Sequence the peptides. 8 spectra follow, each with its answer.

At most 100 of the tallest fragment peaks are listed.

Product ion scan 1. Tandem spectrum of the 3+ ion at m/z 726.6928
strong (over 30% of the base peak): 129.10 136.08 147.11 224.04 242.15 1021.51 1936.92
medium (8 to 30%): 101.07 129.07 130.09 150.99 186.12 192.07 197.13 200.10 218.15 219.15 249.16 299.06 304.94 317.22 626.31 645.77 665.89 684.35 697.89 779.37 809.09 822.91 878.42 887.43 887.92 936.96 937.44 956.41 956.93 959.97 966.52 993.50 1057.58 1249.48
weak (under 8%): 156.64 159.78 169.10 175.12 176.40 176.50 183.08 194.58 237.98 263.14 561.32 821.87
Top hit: GAIYEGRPNGM(+15.99)NDVKNEVAK (prob. 90%)
Molecular formula: C91H148N28O32S; Backbone bonds with an ion: 7 of 19; From protein: Bifunctional malic/malolactic enzyme (ytsJ, O34962); Position in protein: 218-237
Peak labels:
101.07 a2
129.07 b2
129.10 y1-H2O
130.09 y1-NH3
136.08 imm Y
147.11 y1
218.15 y2
242.15 b3
317.22 y3
822.91 y15²⁺
878.42 y16-H2O²⁺
887.43 y16²⁺
1936.92 y17

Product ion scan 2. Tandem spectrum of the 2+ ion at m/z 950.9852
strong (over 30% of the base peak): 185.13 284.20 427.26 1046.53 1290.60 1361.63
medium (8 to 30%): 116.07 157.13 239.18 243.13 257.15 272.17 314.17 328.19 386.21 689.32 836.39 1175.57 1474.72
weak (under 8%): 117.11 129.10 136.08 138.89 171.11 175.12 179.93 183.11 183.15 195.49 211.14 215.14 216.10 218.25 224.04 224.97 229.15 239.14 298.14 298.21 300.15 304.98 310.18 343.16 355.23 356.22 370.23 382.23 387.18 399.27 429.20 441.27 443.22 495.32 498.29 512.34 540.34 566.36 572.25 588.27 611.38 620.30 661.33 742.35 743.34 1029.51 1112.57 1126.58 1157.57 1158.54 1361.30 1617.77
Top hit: AIELAAFFAEFEQKMR (prob. 90%)
Molecular formula: C88H133N21O24S; Backbone bonds with an ion: 5 of 15; From protein: Uncharacterized protein (B4122_3730, A0A0D1LBA7); Position in protein: 6-21
Peak labels:
157.13 a2
175.12 y1
185.13 b2
314.17 b3
356.22 internal IEL
427.26 b4
498.29 b5
1474.72 y12

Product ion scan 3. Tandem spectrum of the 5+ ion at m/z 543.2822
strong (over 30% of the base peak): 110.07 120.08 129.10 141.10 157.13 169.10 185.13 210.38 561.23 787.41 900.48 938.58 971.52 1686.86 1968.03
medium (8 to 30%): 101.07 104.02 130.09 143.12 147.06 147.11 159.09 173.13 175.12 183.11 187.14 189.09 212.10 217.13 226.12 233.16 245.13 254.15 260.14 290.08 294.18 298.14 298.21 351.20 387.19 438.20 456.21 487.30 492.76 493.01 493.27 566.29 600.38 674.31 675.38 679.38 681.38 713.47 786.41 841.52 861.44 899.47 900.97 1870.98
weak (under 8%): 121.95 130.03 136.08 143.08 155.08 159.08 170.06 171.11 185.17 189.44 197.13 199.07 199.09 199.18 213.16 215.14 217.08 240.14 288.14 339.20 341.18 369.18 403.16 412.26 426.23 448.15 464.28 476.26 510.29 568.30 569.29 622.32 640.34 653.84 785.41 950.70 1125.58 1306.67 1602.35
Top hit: TGIDC[+71.0371]LAPALGSVHGPYKGEPNLGFK (prob. 90%)
From protein: Probable fructose-bisphosphate aldolase (fbaA, P13243); Position in protein: 168-193
Peak labels:
110.07 imm H
120.08 imm F
129.10 y1-H2O
130.09 y1-NH3
136.08 imm Y
147.11 y1
159.08 b2
240.14 internal APA
254.15 b3-H2O
294.18 y2
339.20 internal PALG
351.20 y3
369.18 b4-H2O
387.19 b4
403.16 internal IDC[+71.0371]
464.28 y4
561.23 b5
568.30 y10-NH3²⁺
653.84 y12²⁺
674.31 b6
675.38 y6
786.41 y7-H2O
787.41 y7-NH3
861.44 y8
900.48 y17²⁺
971.52 y9-H2O
1306.67 y12
1686.86 y16
1870.98 y18
1968.03 y19

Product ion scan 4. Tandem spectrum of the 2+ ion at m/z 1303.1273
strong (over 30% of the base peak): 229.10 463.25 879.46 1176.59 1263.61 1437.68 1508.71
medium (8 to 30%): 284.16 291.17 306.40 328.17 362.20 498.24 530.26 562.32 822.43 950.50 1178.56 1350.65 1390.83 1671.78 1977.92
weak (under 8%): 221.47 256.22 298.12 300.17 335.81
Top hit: ITSPMVGTFYASSSPEAGPYVTAGSK (prob. 99%)
Molecular formula: C116H177N27O39S; Backbone bonds with an ion: 13 of 25; From protein: Biotin carboxyl carrier protein of acetyl-CoA carboxylase (accB, P49786); Position in protein: 84-109
Peak labels:
229.10 internal PM
284.16 b3-H2O
328.17 internal PMV
362.20 y4
463.25 y5
530.26 b5
562.32 y6
822.43 y8
879.46 y9
950.50 y10
1176.59 y12
1263.61 y13
1350.65 y14
1437.68 y15
1508.71 y16
1671.78 y17

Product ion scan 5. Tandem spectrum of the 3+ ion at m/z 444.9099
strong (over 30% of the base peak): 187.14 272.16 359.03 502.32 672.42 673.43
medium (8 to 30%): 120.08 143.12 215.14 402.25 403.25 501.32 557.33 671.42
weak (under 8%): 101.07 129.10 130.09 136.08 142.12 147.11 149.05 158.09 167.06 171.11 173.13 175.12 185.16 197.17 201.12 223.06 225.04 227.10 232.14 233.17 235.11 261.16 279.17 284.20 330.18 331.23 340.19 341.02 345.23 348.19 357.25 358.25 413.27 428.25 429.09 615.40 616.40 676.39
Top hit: IFSLNSNPELAK (prob. 90%)
Molecular formula: C60H97N15O19; Backbone bonds with an ion: 5 of 11; From protein: Ribose-phosphate pyrophosphokinase (prs, P14193); Position in protein: 12-23
Peak labels:
120.08 imm F
129.10 y1-H2O
130.09 y1-NH3
147.11 y1
201.12 y2-NH3
233.17 a2
261.16 b2
279.17 y5²⁺
330.18 b3-H2O
331.23 y3
348.19 b3
557.33 y5

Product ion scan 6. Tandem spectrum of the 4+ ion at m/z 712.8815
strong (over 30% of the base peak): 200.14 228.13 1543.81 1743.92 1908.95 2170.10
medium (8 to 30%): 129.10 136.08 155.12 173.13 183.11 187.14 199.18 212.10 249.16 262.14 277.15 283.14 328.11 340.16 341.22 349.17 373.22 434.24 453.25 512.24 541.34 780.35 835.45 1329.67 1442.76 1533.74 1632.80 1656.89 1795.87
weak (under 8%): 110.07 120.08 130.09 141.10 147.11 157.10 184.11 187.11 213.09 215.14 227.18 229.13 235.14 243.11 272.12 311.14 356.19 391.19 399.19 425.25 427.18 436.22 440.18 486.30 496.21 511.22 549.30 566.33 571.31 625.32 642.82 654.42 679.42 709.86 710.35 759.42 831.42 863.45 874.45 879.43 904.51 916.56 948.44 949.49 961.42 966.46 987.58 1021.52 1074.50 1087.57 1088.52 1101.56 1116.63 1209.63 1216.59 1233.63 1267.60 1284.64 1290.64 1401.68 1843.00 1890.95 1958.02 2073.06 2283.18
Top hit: LLPNQLPDDVSITLIDRNPYHC[+71.0371]LK (prob. 90%)
From protein: NADH dehydrogenase-like protein YutJ (yutJ, O32117); Position in protein: 20-43
Peak labels:
110.07 imm H
129.10 y1-H2O
130.09 y1-NH3
136.08 imm Y
147.11 y1
199.18 a2
227.18 b2
328.11 internal PDD
340.16 internal PNQ
356.19 internal NQL
427.18 internal PDDV
434.24 y3
453.25 internal LPNQ
549.30 b5-NH3
566.33 b5
571.31 y4
679.42 b6
831.42 y6
1087.57 b10-H2O
1101.56 y8
1216.59 y9
1329.67 y10
1442.76 y11
1543.81 y12
1656.89 y13
1743.92 y14
1843.00 y15
1958.02 y16
2170.10 y18
2283.18 y19

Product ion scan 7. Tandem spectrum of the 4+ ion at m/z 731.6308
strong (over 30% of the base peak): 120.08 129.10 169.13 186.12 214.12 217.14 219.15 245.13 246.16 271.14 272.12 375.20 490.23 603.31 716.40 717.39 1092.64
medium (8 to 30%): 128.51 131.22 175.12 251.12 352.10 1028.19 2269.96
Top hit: EQMVQRPLHFAVIDEVDSILIDEAR (prob. 90%)
Molecular formula: C128H207N35O41S; Backbone bonds with an ion: 6 of 24; From protein: Protein translocase subunit SecA (secA, P28366); Position in protein: 194-218
Peak labels:
120.08 imm F
175.12 y1
246.16 y2
375.20 y3
490.23 y4
603.31 y5
716.40 y6

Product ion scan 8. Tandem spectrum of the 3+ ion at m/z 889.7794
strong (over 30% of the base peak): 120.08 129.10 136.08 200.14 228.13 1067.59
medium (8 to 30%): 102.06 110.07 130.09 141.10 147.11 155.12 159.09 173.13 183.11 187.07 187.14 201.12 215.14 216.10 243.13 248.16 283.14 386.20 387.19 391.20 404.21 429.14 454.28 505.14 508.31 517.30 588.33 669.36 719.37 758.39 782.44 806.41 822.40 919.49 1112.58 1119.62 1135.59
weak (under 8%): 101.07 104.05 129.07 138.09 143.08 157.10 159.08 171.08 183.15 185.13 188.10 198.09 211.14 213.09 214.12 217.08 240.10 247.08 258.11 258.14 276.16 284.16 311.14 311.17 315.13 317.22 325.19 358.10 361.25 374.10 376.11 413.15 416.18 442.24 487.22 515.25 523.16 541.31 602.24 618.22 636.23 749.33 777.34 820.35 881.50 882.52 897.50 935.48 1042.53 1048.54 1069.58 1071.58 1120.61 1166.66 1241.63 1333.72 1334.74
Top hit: EMDM(+15.99)LLATGEQVTISLLSMALQEK (prob. 85%); or EM(+15.99)DMLLATGEQVTISLLSMALQEK (prob. 10%)
Molecular formula: C113H195N27O40S3; Backbone bonds with an ion: 15 of 23; From protein: Aspartokinase 2 (lysC, P08495); Position in protein: 65-88
Peak labels (top candidate):
101.07 imm Q
102.06 a1
104.05 imm M
129.10 y1-H2O
130.09 y1-NH3
147.11 y1
258.14 y2-H2O
276.16 y2
315.13 internal GEQ
358.10 b3-H2O
376.11 b3
386.20 y3-H2O
387.19 y3-NH3
404.21 y3
416.18 internal TGEQ
505.14 b4-H2O
517.30 y4
523.16 b4
588.33 y5
618.22 b5-H2O
636.23 b5
719.37 y6
749.33 b6
806.41 y7
820.35 b7
919.49 y8
1119.62 y10
1333.72 y12

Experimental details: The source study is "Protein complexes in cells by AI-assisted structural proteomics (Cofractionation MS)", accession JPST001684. organism=Bacillus subtilis subsp. subtilis str. 168. Proteins were digested with trypsin. Data were collected on Q Exactive.